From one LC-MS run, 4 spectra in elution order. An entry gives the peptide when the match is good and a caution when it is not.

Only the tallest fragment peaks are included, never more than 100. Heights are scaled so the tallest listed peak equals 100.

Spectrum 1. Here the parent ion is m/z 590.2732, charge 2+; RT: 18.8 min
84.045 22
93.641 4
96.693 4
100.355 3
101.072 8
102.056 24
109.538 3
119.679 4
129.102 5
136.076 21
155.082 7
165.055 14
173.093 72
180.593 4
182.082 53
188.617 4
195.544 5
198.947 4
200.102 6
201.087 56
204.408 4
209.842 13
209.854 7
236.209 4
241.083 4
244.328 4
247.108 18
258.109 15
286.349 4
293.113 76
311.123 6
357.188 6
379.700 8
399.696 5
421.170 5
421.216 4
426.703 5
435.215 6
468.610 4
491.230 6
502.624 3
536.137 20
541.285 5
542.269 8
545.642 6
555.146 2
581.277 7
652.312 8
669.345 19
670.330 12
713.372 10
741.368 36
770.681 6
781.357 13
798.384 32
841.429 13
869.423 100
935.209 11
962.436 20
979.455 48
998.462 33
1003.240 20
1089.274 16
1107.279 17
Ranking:
1) AEGQRQAQEY | 0.99
Modifications: none
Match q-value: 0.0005
Observed mass: 1178.532 Da
Marked peaks:
84.045  imm. E-H2O
101.072  imm. Q
102.056  imm. E
136.076  imm. Y
173.093  a2
182.082  y1
200.102  internal-QA
201.087  b2
258.109  b3
293.113  y2-H2O
311.123  y2
421.170  y3-H2O
426.703  b8-NH3^2+
435.215  b8^2+
542.269  b5
652.312  b6-H2O
670.330  b6
713.372  a7
741.368  b7
841.429  a8
869.423  b8
962.436  y8-NH3
979.455  y8
998.462  b9

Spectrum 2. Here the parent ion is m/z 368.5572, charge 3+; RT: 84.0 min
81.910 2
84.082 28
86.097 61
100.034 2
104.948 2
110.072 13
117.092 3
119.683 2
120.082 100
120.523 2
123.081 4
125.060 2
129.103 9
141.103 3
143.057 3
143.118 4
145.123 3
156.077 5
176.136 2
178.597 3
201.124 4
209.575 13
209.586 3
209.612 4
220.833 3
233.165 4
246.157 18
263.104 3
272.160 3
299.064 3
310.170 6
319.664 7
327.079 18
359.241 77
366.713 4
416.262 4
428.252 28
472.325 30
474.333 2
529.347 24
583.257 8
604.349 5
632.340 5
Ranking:
1) KIADFGLARL | 0.30
2) KLADFGLARL | 0.30
3) KIADFGLARI | 0.15
4) KLADFGLARI | 0.15
The sequence fits with Ile and with Leu.
Observed mass: 1102.650 Da
Marked peaks (top candidate):
84.082  imm. K-NH3
86.097  imm. L/I
120.082  imm. F
263.104  internal-DF
359.241  y3
428.252  b4
472.325  y4
529.347  y5
604.349  a6
632.340  b6

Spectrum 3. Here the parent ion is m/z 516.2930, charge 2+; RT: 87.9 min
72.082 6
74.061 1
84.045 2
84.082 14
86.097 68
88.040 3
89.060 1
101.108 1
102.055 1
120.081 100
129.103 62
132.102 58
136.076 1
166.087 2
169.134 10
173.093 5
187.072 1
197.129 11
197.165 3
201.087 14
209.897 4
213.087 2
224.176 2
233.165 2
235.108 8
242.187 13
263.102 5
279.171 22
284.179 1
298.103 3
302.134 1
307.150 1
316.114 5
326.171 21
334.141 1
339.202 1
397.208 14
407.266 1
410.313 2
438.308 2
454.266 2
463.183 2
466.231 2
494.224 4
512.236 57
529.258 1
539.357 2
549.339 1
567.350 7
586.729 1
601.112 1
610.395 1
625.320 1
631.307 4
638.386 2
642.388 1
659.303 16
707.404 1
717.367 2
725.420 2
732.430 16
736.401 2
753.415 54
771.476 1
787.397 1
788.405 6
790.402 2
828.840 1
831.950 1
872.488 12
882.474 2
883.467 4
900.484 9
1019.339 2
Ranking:
1) KIPVEADFL | 0.99
Modifications: none
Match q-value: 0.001
Observed mass: 1030.571 Da
Marked peaks:
72.082  imm. V
84.045  imm. E-H2O
84.082  imm. K-NH3
86.097  imm. L/I
88.040  imm. D
101.108  a1
102.055  imm. E
120.081  imm. F
132.102  y1
169.134  internal-PV-CO
173.093  internal-EA-CO
187.072  internal-AD
197.129  internal-PV
201.087  internal-EA
224.176  b2-H2O
235.108  internal-DF-CO
242.187  b2
263.102  internal-DF
279.171  y2
284.179  b5^2+
298.103  internal-EAD-H2O
316.114  internal-EAD
326.171  internal-PVE
334.141  internal-ADF
397.208  internal-PVEA
410.313  a4
438.308  b4
463.183  internal-EADF
512.236  internal-PVEAD
539.357  a5
549.339  b5-H2O
567.350  b5
610.395  a6
638.386  b6
659.303  internal-PVEADF
725.420  a7
753.415  b7
790.402  y7
872.488  a8
882.474  b8-H2O
900.484  b8

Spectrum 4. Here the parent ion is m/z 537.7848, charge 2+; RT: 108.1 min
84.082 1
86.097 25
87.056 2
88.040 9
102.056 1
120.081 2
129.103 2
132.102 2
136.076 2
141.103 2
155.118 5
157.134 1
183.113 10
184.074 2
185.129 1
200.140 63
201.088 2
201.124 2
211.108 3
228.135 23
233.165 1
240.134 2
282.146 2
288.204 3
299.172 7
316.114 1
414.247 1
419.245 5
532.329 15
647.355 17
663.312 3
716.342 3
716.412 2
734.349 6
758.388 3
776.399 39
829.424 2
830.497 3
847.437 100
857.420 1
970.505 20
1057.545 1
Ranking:
1) NLAEDIMRL | 0.99
Modifications: none
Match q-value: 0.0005
Observed mass: 1073.555 Da
Marked peaks:
86.097  imm. L/I
87.056  a1
88.040  imm. D
102.056  imm. E
132.102  y1
157.134  internal-LA-CO
185.129  internal-LA
200.140  a2
201.088  internal-AE
211.108  b2-NH3
228.135  b2
282.146  b3-NH3
288.204  y2
299.172  b3
316.114  internal-AED
419.245  y3
532.329  y4
647.355  y5
758.388  y6-H2O
776.399  y6
829.424  y7-H2O
847.437  y7

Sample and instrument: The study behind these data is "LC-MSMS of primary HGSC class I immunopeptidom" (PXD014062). Species sampled: Homo sapiens. The sample: material: ovarian tumor tissue; clinical group: high-grade serous ovarian carcinoma; extract: MHC class I immunoprecipitated peptides (W6/32). No protease was added before measurement. The peptides were measured on Q Exactive HF.